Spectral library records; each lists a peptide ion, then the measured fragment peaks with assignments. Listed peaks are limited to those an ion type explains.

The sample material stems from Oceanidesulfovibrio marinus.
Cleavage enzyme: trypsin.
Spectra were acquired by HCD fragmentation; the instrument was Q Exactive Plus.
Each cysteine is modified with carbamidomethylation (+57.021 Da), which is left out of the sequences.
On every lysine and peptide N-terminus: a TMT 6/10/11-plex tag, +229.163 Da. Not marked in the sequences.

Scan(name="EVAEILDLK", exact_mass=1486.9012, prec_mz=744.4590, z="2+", ions=[(230.170, 66, "tag ion"), (331.217, 9, "a1+"), (359.212, 41, "b1+"), (376.275, 51, "y1+"), (430.285, 11, "a2+"), (458.280, 28, "b2+"), (489.359, 100, "y2+"), (529.317, 16, "b3+"), (604.386, 18, "y3+"), (630.366, 4, "a4+"), (658.360, 31, "b4+"), (717.470, 18, "y4+"), (735.455, 11, "prec-H2O++"), (771.443, 22, "b5+"), (830.554, 12, "y5+"), (884.529, 10, "b6+"), (959.596, 7, "y6+"), (999.555, 44, "b7+"), (1030.635, 16, "y7+"), (1112.638, 5, "b8+"), (1113.643, 5, "b8+ isotope"), (1129.702, 10, "y8+")])
Estimated confidence: firm

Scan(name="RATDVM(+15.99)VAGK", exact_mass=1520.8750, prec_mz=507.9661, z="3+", ions=[(230.170, 24, "tag ion"), (337.194, 75, "b4++"), (376.274, 13, "y1+"), (386.729, 10, "b5++"), (433.296, 39, "y2+"), (460.245, 28, "b6++"), (486.632, 100, "prec-CH4SO+++"), (501.961, 5, "prec-H2O+++"), (504.333, 49, "y3+"), (545.301, 4, "b8++"), (603.401, 17, "y4+"), (656.355, 6, "b4-NH3+"), (673.382, 7, "b4+"), (686.437, 5, "y5-CH4SO+"), (755.423, 6, "b5-NH3+"), (772.453, 5, "b5+"), (785.508, 9, "y6-CH4SO+")])
Estimated confidence: firm

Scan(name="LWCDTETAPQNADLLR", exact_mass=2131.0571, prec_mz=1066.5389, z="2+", ions=[(158.092, 5, "y1-NH3+"), (175.119, 59, "y1+"), (226.118, 4, "internal PQ"), (230.170, 77, "tag ion"), (271.176, 6, "y2-NH3+"), (288.202, 7, "y2+"), (315.259, 35, "a1+"), (340.163, 4, "internal PQN"), (343.253, 100, "b1+"), (401.286, 90, "y3+"), (501.339, 6, "a2+"), (516.313, 9, "y4+"), (526.226, 15, "internal PQNAD"), (529.333, 38, "b2+"), (587.351, 8, "y5+"), (661.369, 5, "a3+"), (689.362, 12, "b3+"), (701.394, 6, "y6+"), (804.390, 70, "b4+"), (905.441, 7, "b5+"), (909.476, 6, "y8-NH3+"), (926.505, 53, "y8+"), (997.541, 17, "y9+"), (1034.478, 22, "b6+"), (1057.530, 20, "prec-H2O++"), (1058.030, 35, "prec-NH3++"), (1098.590, 22, "y10+"), (1135.527, 21, "b7+"), (1188.552, 13, "b8-H2O+"), (1206.566, 46, "b8+"), (1227.631, 8, "y11+"), (1328.679, 44, "y12+"), (1443.704, 10, "y13+"), (1603.737, 16, "y14+"), (1731.784, 15, "b13+"), (1789.817, 24, "y15+"), (1957.941, 5, "b15+")])
Estimated confidence: firm